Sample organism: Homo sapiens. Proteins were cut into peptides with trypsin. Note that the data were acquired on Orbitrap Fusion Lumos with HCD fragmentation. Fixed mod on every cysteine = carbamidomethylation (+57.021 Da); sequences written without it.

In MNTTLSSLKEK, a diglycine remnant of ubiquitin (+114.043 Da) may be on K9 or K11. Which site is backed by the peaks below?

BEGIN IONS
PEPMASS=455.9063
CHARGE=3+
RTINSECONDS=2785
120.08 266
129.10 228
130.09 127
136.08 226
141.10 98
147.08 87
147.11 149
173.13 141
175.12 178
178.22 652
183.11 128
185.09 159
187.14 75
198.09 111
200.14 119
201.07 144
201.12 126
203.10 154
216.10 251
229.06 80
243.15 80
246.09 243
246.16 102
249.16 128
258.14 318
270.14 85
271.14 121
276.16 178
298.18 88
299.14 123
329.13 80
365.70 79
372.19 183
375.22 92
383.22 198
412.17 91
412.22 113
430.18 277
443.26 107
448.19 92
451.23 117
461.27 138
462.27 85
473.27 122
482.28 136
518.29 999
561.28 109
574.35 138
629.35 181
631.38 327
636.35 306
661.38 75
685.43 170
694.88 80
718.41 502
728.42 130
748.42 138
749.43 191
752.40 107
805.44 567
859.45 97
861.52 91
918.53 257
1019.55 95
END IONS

Ion evidence (y1 at 147.11 and y2 at 276.16) fits K9, not K11. It sits on K9: MNTTLSSLK(+114.04)EK.

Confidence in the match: firm
Fragment assignments: y1-18 129.10 | y1-17 130.09 | y1 147.11 | b2-17 229.06 | b2 246.09 | y2-18 258.14 | y2 276.16 | b3-18 329.13 | b4-18 430.18 | int SLK(+114.04) 443.26 | b4 448.19 | y3 518.29 | y4 631.38 | y5 718.41 | y6 805.44 | y7 918.53